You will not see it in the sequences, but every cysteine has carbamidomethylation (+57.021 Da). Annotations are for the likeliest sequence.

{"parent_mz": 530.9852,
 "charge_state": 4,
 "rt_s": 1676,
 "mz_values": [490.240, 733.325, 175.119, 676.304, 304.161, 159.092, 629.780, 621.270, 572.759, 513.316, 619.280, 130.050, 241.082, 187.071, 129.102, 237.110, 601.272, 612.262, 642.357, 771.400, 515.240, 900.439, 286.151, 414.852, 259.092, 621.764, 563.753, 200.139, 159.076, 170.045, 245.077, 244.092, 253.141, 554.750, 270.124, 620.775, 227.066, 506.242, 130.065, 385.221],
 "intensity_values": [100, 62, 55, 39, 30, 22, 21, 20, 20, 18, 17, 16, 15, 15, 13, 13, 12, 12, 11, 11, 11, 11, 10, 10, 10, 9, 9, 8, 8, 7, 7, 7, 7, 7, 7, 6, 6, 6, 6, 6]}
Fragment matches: 175.119 -> y1, 304.161 -> y2, 490.240 -> y3, 619.280 -> y4, 676.304 -> y5, 733.325 -> y6, 513.316 -> b4, 642.357 -> b5, 771.400 -> b6, 900.439 -> b7, 515.240 -> b8++, 572.759 -> b9++, 629.780 -> b10++, 286.151 -> y2-H2O, 237.110 -> y3-NH3++, 601.272 -> y4-H2O, 506.242 -> b8-H2O++, 563.753 -> b9-H2O++, 620.775 -> b10-H2O++, 621.270 -> b10-NH3++, 159.076 -> int(EG-CO), 187.071 -> int(EG), 227.066 -> int(DE-H2O), 241.082 -> int(EE-H2O), 244.092 -> int(NE), 245.077 -> int(DE), 259.092 -> int(EE), 385.221 -> int(RLD), 159.092 -> imm W
Ranking:
* KRLDEEEEDNEGGEWER isolated at M+1 - 0.90
Mods: none
Monoisotopic mass: 2118.9090 Da
Share of listed intensity explained: 85%
Order not fixed by the main ion series: K1-D4

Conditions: Sample species: Homo sapiens. The method of fragmentation was HCD.